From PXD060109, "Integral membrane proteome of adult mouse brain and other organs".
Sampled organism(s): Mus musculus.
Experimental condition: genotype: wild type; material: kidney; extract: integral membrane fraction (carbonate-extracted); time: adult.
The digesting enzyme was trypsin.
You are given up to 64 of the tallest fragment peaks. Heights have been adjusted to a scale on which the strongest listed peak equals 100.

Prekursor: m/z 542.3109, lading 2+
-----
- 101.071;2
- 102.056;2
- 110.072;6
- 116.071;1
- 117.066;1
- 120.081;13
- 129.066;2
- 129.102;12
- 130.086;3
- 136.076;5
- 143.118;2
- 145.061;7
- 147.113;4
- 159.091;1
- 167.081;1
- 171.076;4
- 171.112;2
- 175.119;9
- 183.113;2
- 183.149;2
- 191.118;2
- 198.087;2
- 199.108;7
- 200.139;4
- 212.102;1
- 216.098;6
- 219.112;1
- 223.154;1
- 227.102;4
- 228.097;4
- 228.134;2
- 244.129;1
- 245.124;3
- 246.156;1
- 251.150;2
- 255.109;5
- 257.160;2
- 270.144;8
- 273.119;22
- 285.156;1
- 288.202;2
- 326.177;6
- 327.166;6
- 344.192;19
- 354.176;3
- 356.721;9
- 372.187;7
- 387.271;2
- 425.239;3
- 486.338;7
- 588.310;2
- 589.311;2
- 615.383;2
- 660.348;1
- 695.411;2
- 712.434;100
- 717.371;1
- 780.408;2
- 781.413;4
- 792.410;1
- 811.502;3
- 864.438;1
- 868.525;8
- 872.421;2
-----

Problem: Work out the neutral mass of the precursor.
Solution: Applying (m/z − 1.00728) × 2 yields 1082.607 Da.

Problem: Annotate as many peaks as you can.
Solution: y1 = 175.119, y2 = 288.202, y3 = 387.271, y4 = 486.338, y5 = 615.383, y6 = 712.434, y6^2+ = 356.721, y7 = 811.502, y8 = 868.525, b2 = 145.061, b3 = 216.098, b4 = 273.119, b5 = 372.187, y6-NH3 = 695.411, b3-H2O = 198.087, b4-H2O = 255.109, b5-H2O = 354.176, a2 = 117.066, a4 = 245.124, a5 = 344.192, int GA-CO = 101.071, int GA = 129.066, int PE-CO = 199.108, int PE = 227.102, int AGV = 228.134, int GAGV = 285.156, int VPEV = 425.239, imm E = 102.056

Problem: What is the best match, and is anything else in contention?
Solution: SGAGVPEVVLR - near certain, 99%

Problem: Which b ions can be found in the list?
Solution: b2, b3, b4 and b5.

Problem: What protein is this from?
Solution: Nicastrin (Ncstn, P57716), residues 403 to 413.

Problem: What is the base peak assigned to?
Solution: m/z 712.434 is due to y6, that is, the last 6 residues (PEVVLR), charge 1+.

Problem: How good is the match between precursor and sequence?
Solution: We calculate m/z 542.3115, so the error is -1.1 ppm.